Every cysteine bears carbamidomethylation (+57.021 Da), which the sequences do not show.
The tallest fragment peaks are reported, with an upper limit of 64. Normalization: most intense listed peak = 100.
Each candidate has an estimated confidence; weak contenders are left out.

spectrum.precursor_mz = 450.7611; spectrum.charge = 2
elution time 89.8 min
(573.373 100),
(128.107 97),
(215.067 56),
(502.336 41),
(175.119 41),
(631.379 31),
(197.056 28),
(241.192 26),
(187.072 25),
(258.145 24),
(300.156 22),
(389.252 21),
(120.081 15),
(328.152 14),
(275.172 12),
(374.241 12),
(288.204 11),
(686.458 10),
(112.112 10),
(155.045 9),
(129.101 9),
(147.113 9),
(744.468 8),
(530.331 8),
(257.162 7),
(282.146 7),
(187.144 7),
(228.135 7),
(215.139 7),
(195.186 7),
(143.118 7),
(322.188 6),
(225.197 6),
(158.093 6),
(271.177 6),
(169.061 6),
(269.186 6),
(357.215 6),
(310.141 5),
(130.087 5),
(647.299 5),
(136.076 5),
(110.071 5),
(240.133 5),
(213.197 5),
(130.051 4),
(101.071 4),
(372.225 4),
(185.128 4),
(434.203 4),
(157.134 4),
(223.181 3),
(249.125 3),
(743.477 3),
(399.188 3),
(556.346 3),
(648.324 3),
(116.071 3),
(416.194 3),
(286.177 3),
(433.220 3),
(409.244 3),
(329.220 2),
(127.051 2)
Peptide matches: {"(ac)-DGLALTLR": "80%", "other": "20%"}
Peaks accounted for:
175.119	y(1) +R
288.204	y(2) +L
389.252	y(3) +T
502.336	y(4) +L
573.373	y(5) +A
686.458	y(6) +L
743.477	y(7) +G
215.067	b(2) +(ac)-DG
328.152	b(3) +L
399.188	b(4) +A
158.093	y(1)-NH3
271.177	y(2)-NH3
372.225	y(3)-NH3
556.346	y(5)-NH3
197.056	b(2)-H2O
310.141	b(3)-H2O
130.051	a(1)
187.072	a(2)
300.156	a(3)
157.134	internal LA-CO
185.128	internal LA
187.144	internal LT-CO
215.139	internal LT
286.177	internal ALT

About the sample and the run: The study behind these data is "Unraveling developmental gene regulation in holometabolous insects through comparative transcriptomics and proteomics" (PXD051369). The sample originates from Bombyx mori. Sample details: material: whole animal; time: pupa, day 3 post-pupation; stage: pupa. Protease: trypsin. The instrument in this experiment was Orbitrap Exploris 480; ions were fragmented by HCD.